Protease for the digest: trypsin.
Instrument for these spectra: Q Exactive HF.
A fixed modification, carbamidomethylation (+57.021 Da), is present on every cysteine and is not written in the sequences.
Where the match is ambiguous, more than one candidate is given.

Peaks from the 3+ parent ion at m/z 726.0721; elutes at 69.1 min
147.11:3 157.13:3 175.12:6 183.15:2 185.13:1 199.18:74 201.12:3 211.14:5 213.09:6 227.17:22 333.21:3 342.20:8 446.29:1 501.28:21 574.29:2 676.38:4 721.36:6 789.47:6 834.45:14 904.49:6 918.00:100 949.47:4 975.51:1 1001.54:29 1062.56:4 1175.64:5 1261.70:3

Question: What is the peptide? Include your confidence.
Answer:
#1 LIDPPLHEFLPDLTELSVK (very high, 99%)

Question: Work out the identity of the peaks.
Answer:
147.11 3 y1
157.13 3 n/a
175.12 6 n/a
183.15 2 int(PL-CO)
185.13 1 n/a
199.18 74 a2
201.12 3 int(LS)
211.14 5 int(PL)
213.09 6 int(DP)
227.17 22 b2
333.21 3 y3
342.20 8 b3
446.29 1 y4
501.28 21 y9++
574.29 2 int(PPLHE)
676.38 4 y6
721.36 6 int(PPLHEF)
789.47 6 y7
834.45 14 n/a
904.49 6 y8
918.00 100 y16++
949.47 4 n/a
975.51 1 y17++
1001.54 29 y9
1062.56 4 b9
1175.64 5 b10
1261.70 3 y11

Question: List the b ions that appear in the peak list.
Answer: b2, b3, b9 and b10.

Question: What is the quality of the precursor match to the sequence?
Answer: Calculated m/z 726.0682 implies an error of +5.4 ppm.

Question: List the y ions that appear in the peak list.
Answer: y1, y3, y4, y6, y7, y8, y9, y11, y16 and y17.

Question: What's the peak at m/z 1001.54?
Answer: You are looking at y9 at m/z 1001.54, which corresponds to the last 9 residues (PDLTELSVK), charge 1+.